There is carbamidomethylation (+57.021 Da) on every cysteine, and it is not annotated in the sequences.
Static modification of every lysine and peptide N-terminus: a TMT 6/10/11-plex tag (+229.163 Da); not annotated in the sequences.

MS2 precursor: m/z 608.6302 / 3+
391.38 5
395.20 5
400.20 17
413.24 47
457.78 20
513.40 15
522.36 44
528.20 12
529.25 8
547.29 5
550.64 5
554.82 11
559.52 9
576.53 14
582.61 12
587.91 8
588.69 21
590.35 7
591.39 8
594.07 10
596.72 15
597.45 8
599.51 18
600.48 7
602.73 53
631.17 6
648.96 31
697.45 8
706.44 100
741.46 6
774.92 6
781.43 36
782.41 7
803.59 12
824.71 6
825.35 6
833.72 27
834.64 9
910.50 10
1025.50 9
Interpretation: LSVHDEDRDDHTR
Est. probability: 0.99
Mods: only the fixed ones | Calculated mass: 1822.8761 Da | Mass error: -4.0 ppm | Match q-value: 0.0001 | Specificity: one end was not made by the enzyme | Order taken from the database: S2-D5
Marked peaks:
395.20  y3-18
400.20  y6^2
413.24  y3
457.78  y7^2
513.40  b7^2 or y8-18^2
522.36  y8^2
528.20  y4
591.39  b8^2
602.73  precursor-18^3
648.96  b9^2
697.45  b10-18^2
706.44  b10^2
741.46  y12^2
774.92  b11^2
781.43  b5
782.41  b5 13C
825.35  b12^2
910.50  b6
1025.50  b7

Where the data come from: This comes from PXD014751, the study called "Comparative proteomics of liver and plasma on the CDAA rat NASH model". The biological material was derived from Rattus norvegicus. Conditions of this sample: strain: Han Wistar (RjHan:WI); time: 12 weeks on diet; diet: CDAA and CSAA animals mixed in one TMT plex. The protease here was trypsin. Which instrument and fragmentation? Orbitrap Fusion Lumos and CID. Expect fragment mass errors of up to 0.5 m/z.